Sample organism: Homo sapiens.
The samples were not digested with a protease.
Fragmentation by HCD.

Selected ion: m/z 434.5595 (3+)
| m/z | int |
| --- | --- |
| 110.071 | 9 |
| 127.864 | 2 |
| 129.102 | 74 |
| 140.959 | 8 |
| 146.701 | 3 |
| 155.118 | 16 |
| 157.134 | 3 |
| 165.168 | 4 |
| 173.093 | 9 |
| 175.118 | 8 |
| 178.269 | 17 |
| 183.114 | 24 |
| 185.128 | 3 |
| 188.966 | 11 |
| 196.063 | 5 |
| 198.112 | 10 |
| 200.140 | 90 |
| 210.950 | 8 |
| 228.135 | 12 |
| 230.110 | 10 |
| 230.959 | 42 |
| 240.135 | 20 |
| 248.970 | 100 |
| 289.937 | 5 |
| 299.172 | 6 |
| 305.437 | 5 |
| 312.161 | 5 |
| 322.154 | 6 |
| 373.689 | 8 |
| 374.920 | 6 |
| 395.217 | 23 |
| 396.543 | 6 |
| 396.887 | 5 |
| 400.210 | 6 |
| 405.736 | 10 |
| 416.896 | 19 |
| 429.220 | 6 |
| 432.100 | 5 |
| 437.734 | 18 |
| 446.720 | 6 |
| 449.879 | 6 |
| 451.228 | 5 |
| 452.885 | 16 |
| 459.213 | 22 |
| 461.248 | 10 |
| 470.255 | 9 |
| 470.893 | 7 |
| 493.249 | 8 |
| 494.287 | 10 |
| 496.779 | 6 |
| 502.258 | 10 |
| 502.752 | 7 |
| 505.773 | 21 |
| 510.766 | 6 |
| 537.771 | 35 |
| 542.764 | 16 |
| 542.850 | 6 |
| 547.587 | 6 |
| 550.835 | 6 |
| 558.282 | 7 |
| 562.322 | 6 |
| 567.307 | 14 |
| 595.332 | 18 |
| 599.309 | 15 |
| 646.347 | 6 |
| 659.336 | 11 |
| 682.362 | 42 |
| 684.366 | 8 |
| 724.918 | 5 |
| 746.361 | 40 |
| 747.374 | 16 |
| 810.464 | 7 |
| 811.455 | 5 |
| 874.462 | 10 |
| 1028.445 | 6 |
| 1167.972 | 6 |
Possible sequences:
- NLAEKSTVHM[+15.9949]R (prob. 0.99)
Mods: oxidation on M10; Monoisotopic mass: 1300.6558 Da; Error: +0.7 ppm; Bond coverage: 10 of 10
Fragment ions: 110.071 [immonium H], 175.118 [y1], 198.112 [y3-CH4SO++], 200.140 [a2], 228.135 [b2], 230.110 [y3++], 299.172 [b3], 322.154 [y2], 373.689 [y6++], 395.217 [y3-CH4SO], 396.543 [y10+++], 405.736 [y7-CH4SO++], 429.220 [y7-NH3++], 437.734 [y7++], 459.213 [y3], 470.255 [y8-CH4SO++], 493.249 [y8-H2O++], 494.287 [y4-CH4SO], 502.258 [y8++], 505.773 [y9-CH4SO++], 537.771 [y9++], 558.282 [y4], 595.332 [y5-CH4SO], 659.336 [y5], 682.362 [y6-CH4SO], 746.361 [y6], 810.464 [y7-CH4SO], 874.462 [y7]